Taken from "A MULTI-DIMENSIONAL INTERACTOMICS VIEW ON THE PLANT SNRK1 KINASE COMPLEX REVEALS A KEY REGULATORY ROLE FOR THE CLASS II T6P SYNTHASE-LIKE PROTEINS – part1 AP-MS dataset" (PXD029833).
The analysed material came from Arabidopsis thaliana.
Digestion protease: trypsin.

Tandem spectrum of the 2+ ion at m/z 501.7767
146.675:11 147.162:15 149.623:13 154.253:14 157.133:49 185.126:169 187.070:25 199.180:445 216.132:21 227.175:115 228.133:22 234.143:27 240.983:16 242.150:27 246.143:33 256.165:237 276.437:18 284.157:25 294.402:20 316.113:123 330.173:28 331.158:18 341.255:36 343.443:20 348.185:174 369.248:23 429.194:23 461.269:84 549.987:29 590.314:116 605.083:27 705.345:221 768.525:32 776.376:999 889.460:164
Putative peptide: LIADEINSK
Assignment confidence: 99%
Theoretical neutral mass: 1001.5393 Da | Error: -0.5 ppm | Explained intensity: 83% | Termini: one end was not made by the enzyme
Peaks accounted for: 157.13 int(IA-CO), 185.13 int(IA), 187.07 int(AD), 199.18 a2, 216.13 y2-H2O, 227.18 b2, 228.13 int(IN), 234.14 y2, 316.11 int(ADE), 330.17 y3-H2O, 331.16 y3-NH3, 348.19 y3, 429.19 int(IADE), 461.27 y4, 590.31 y5, 705.35 y6, 776.38 y7, 889.46 y8